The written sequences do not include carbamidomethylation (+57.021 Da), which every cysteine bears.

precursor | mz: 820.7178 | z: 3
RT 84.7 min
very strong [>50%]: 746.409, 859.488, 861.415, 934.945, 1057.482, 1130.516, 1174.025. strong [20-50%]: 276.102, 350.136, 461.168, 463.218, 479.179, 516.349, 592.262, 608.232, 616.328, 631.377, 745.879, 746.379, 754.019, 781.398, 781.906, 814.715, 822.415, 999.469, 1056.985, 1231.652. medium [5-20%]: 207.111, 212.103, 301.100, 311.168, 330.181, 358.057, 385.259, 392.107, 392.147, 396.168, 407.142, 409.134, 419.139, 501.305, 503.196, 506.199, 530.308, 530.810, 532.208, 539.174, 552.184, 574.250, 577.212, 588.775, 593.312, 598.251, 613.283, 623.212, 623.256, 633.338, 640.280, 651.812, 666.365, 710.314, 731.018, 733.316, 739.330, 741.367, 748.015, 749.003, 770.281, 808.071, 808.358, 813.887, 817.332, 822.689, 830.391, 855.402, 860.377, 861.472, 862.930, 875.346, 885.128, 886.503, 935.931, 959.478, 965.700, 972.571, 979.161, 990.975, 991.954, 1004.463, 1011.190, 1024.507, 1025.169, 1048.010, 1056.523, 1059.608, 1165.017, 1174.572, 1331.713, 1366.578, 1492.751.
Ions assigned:
516.349 → y4
631.377 → y5
746.409 → y6
859.488 → y7
972.571 → y8
1059.608 → y9
530.308 → y9^2+
1231.652 → y11
616.328 → y11^2+
745.879 → y13^2+
781.398 → y14^2+
861.415 → y15^2+
934.945 → y16^2+
999.469 → y17^2+
1056.985 → y18^2+
1130.516 → y19^2+
1174.025 → y20^2+
463.218 → b4
592.262 → b5
739.330 → b6
1165.017 → y20-H2O^2+
330.181 → b3-H2O
574.250 → b5-H2O
814.715 → precursor-H2O^3+
350.136 → int(SFD)
392.107 → int(CAC)
392.147 → int(FDE)
479.179 → int(SFDE)
539.174 → int(FCAC)
530.810 → y9^2+ iso1
746.379 → y13^2+ iso1
781.906 → y14^2+ iso1
1057.482 → y18^2+ iso1
Top hit: ISFDEFCACVGDSLIDDIQKK [0.99]
Formula: C106H166N26O37S2
Bonds covered: 15 of 20
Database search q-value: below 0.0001
Neutral mass: 2459.132 Da
Stretches of unproven order: C9-V10, G11-D12, I18-K21

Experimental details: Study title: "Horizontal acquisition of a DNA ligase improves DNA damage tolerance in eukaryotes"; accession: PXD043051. Source species: Adineta vaga. Recorded for this sample: material: whole animal soluble protein extract. For digestion, trypsin was used. These spectra were measured on timsTOF Pro.